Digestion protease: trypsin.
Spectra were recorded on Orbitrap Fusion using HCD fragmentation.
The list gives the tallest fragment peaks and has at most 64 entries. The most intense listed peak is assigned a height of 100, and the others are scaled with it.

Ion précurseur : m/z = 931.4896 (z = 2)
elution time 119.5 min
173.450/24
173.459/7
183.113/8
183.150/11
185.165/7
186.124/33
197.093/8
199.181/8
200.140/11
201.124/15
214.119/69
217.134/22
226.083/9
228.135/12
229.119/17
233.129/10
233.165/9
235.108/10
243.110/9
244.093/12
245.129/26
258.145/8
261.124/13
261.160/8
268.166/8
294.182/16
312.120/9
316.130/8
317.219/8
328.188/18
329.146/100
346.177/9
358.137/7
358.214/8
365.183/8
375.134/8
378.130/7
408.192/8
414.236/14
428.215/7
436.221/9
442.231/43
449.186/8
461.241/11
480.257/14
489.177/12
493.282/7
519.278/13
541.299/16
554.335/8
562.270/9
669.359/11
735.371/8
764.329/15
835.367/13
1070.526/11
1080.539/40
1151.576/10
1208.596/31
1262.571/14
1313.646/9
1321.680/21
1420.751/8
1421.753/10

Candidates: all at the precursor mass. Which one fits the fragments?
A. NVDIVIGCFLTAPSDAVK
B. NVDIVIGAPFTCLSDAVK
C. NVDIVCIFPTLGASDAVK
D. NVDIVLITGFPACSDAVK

B.

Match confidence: almost certain, 99%
Annotated peaks: 329.146: b3 | 214.119: b2 | 442.231: b4 | 1080.539: y10 | 186.124: a2 | 1208.596: y12 | 245.129: int. PF | 217.134: int. PF-28 | 1321.680: y13 | 328.188: int. VDI | 229.119: int. DI | 541.299: b5 | 201.124: int. LS | 414.236: y4-18 | 519.278: y5 | 1151.576: y11 | 1421.753: y14 iso1 | 312.120: b3-17 | 346.177: int. PFT | 562.270: int. PFTCL | 183.113: int. LS-18 | 1420.751: y14 | 317.219: y3 | 449.186: int. PFTC | 197.093: b2-17 | 735.371: y7